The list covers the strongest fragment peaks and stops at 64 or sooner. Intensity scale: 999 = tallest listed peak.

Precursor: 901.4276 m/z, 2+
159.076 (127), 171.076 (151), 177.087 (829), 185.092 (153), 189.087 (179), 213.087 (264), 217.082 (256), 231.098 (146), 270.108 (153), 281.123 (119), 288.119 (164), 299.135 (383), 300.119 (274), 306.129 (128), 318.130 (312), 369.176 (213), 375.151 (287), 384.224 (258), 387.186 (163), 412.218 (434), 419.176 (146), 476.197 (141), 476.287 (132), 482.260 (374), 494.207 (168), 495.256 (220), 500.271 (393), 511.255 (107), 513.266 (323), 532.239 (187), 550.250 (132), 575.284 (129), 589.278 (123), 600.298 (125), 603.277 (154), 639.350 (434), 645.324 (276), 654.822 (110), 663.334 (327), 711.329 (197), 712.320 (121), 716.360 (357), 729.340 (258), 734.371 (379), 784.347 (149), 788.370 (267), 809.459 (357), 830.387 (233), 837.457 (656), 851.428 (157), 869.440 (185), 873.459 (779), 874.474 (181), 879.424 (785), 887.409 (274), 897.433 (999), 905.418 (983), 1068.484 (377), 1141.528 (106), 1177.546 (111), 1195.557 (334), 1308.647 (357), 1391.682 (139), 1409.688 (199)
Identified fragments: 177.087 [y2], 306.129 [y3], 494.207 [y5], 905.418 [y9], 1068.484 [y10], 387.186 [b3], 500.271 [b4], 663.334 [b5], 734.371 [b6], 897.433 [b7], 1195.557 [b10], 1308.647 [b11], 654.822 [b11^2], 1409.688 [b12], 159.076 [y2-H2O], 288.119 [y3-H2O], 375.151 [y4-H2O], 476.197 [y5-H2O], 589.278 [y6-H2O], 887.409 [y9-H2O], 369.176 [b3-H2O], 482.260 [b4-H2O], 645.324 [b5-H2O], 716.360 [b6-H2O], 879.424 [b7-H2O], 1177.546 [b10-H2O], 1391.682 [b12-H2O], 231.098 [a2], 869.440 [a7], 171.076 [int(TS-H2O)], 185.092 [int(PS)], 189.087 [int(TS)], 217.082 [int(SE)], 281.123 [int(PSN-H2O)], 299.135 [int(PSN)], 300.119 [int(TSE-H2O)], 318.130 [int(TSE)], 412.218 [int(PSNI)], 419.176 [int(TSET)], 476.287 [int(KIYA)], 511.255 [int(IYAY)], 513.266 [int(PSNIT)], 600.298 [int(PSNITS)]
Peptide: EEKIYAYPSNITSETG
Conf.: 0.99
Modified residues: none
Monoisotopic mass: 1800.8418 Da
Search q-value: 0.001
Protein's organism: Homo sapiens
Precursor neutral mass: 1800.841 Da

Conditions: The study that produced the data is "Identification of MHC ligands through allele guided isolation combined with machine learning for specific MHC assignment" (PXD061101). Biological source: Homo sapiens. The study tests how the acetonitrile concentration used to elute MHC class I ligands from C18 cartridges changes which ligands are recovered, including modified peptides and allele-specific ligands. Immunoprecipitated MHC eluates from one cell line lysate were split and eluted with 5%, 20%, 35%, 50% acetonitrile or a sequential mix. The data also support a new MHC class I ligand prediction algorithm. Recorded for this sample: strain: LP-1; material: cell line MHC class I immunopeptides; extract: sequential acetonitrile elution (mix). Keep in mind that nobody digested this sample with a protease before measuring it. Tandem mass spectra were obtained on Q Exactive by means of HCD fragmentation.